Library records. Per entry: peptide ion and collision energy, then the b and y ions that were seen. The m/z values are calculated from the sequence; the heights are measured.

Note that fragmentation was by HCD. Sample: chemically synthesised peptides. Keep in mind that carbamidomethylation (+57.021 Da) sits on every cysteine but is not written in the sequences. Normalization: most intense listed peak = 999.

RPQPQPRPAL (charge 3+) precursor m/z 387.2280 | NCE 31
553.346:999 y5 / 254.161:857 b2 / 382.220:542 b3 / 300.192:94 y3 / 191.614:72 b3^2
132.102:52 y1 / 778.457:51 y7 / 479.272:50 b4 / 681.404:39 y6 / 607.331:37 b5
240.140:34 b4^2

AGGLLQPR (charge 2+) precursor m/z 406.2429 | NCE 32
513.314:999 y4 / 272.172:404 y2 / 400.230:377 y3 / 740.441:366 y7 / 683.420:322 y6
186.087:184 b3 / 129.066:154 b2 / 626.398:106 y5 / 175.119:98 y1 / 299.171:70 b4
257.161:32 y4^2 / 412.255:14 b5 / 313.703:9 y5^2 / 342.214:4 y6^2

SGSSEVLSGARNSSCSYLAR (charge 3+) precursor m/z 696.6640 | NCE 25
771.378:999 y14^2 / 714.836:827 y13^2 / 820.912:706 y15^2 / 671.320:402 y12^2 / 885.434:281 y16^2
928.950:259 y17^2 / 972.466:105 y18^2 / 547.236:104 b6 / 448.167:97 b5 / 145.061:78 b2
232.093:76 b3 / 660.313:73 b14^2 / 660.320:73 b7 / 607.291:56 y10^2 / 642.809:49 y11^2
769.366:37 y6 / 1000.976:29 y19^2 / 609.336:24 y5 / 747.352:24 b8 / 319.125:24 b4
516.259:23 b11^2 / 856.398:23 y7 / 175.119:20 y1 / 573.281:16 b12^2 / 1057.473:13 y9
943.430:12 y8 / 616.797:9 b13^2 / 522.303:9 y4 / 359.240:8 y3 / 246.156:6 y2